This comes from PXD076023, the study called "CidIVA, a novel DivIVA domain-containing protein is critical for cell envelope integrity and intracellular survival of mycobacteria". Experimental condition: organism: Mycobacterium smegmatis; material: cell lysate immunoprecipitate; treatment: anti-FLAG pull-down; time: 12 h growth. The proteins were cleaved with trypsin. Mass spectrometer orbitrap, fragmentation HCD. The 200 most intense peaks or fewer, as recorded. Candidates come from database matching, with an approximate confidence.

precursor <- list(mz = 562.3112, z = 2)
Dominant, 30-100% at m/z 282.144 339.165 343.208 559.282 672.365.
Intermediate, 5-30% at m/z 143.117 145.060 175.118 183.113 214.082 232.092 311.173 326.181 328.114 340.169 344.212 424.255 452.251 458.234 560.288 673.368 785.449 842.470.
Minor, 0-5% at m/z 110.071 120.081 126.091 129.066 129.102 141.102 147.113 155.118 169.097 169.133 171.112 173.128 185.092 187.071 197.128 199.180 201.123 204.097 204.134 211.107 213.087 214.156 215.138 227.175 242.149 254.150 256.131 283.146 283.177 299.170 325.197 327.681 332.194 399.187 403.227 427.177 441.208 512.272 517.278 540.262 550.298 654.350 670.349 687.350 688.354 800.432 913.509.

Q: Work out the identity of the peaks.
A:
129.066  internal AG
141.102  internal PA-CO
143.117  internal VA-CO
169.097  internal PA
171.112  internal VA
175.118  y1
183.113  a2
185.092  internal DP-CO
197.128  internal LT-H2O
199.180  internal LL-CO
211.107  b2
213.087  internal DP
215.138  internal LT
227.175  internal LL
242.149  internal AGL
254.150  a3
282.144  b3
283.146  b3 13C
325.197  y3-H2O
326.181  y3-NH3
327.681  y6-H2O++
339.165  b4
340.169  b4 13C
343.208  y3
344.212  y3 13C
424.255  a5
441.208  y4-NH3
452.251  b5
458.234  y4
559.282  y5
560.288  y5 13C
654.350  y6-H2O
672.365  y6
673.368  y6 13C
785.449  y7
842.470  y8
913.509  y9

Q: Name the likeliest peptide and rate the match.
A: (-17.03)-QVAGLLTDPAR
Reliability: near certain
Looks chimeric with: SGSLPDDVLLHFAGAGK, 3+, precursor 561.96. Ions: b2 145.060, y1 147.113, y2 204.134, b3 232.092, y4 332.194, y5 403.227, y6 550.298, y7 687.350